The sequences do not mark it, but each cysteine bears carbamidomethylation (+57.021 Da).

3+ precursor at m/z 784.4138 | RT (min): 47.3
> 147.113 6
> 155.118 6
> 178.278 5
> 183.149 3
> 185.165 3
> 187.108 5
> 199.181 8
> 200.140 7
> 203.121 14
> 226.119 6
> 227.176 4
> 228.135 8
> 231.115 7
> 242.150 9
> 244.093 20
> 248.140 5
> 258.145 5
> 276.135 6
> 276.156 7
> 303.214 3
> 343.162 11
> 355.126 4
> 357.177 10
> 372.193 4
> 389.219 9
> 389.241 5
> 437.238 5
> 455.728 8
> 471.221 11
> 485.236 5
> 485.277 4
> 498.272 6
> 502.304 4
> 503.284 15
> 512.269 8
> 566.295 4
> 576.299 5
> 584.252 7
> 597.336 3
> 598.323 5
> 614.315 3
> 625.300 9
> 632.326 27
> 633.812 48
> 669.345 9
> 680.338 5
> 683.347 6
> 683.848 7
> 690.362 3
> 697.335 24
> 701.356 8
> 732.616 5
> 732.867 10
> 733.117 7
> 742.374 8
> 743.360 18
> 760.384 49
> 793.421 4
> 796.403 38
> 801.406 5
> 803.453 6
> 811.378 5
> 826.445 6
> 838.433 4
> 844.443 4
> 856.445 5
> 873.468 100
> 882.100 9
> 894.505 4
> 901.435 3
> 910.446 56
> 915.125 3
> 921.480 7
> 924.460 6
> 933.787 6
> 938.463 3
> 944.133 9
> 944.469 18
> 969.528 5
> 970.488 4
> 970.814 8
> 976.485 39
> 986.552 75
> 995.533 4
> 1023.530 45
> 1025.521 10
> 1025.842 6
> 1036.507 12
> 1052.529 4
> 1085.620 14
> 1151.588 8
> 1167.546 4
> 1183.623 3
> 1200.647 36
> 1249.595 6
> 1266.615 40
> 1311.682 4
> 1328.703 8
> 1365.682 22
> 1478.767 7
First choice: VMDTHLVNIQDVILQENLEK
Match probability: 99%
PTMs: none; Formula: C102H171N27O34S; Calculated monoisotopic mass: 2350.2202 Da; Share of listed intensity explained: 73%; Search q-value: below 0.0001; Protein match: TBC1 domain family member 5 (TBC1D5, Q92609); Residues: 612-631; Stretches of unproven order: V1-M2, D3-H5
Explained peaks:
| m/z | ion |
|---|---|
| 147.11 | y1 |
| 276.16 | y2 |
| 389.24 | y3 |
| 503.28 | y4 |
| 632.33 | y5 |
| 760.38 | y6 |
| 873.47 | y7 |
| 437.24 | y7^2 |
| 986.55 | y8 |
| 1085.62 | y9 |
| 1200.65 | y10 |
| 1328.70 | y11 |
| 231.12 | b2 |
| 584.25 | b5 |
| 697.34 | b6 |
| 796.40 | b7 |
| 910.45 | b8 |
| 455.73 | b8^2 |
| 1023.53 | b9 |
| 512.27 | b9^2 |
| 1151.59 | b10 |
| 576.30 | b10^2 |
| 1266.62 | b11 |
| 633.81 | b11^2 |
| 1365.68 | b12 |
| 683.35 | b12^2 |
| 1478.77 | b13 |
| 258.15 | y2-H2O |
| 485.28 | y4-H2O |
| 614.32 | y5-H2O |
| 742.37 | y6-H2O |
| 743.36 | y6-NH3 |
| 856.45 | y7-NH3 |
| 969.53 | y8-NH3 |
| 1183.62 | y10-NH3 |
| 1311.68 | y11-NH3 |
| 1249.60 | b11-NH3 |
| 625.30 | b11-NH3^2 |
| 203.12 | a2 |
| 995.53 | a9 |
| 199.18 | internal-IL-CO |
| 200.14 | internal-NI-CO |
| 227.18 | internal-IL |
| 228.14 | internal-NI |
| 242.15 | internal-IQ |
| 244.09 | internal-QD |
| 343.16 | internal-QDV |
| 357.18 | internal-IQD |
| 471.22 | internal-NIQD |
| 485.24 | internal-LQEN |
| 683.85 | b12^2+i |

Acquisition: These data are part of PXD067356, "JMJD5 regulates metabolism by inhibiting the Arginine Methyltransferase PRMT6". Species listed for the study: Homo sapiens and Mus musculus. Conditions of this sample: genotype: JMJD5 catalytically dead mutant. Digested with trypsin. MS2 spectra: HCD, acquired on Orbitrap Fusion Lumos.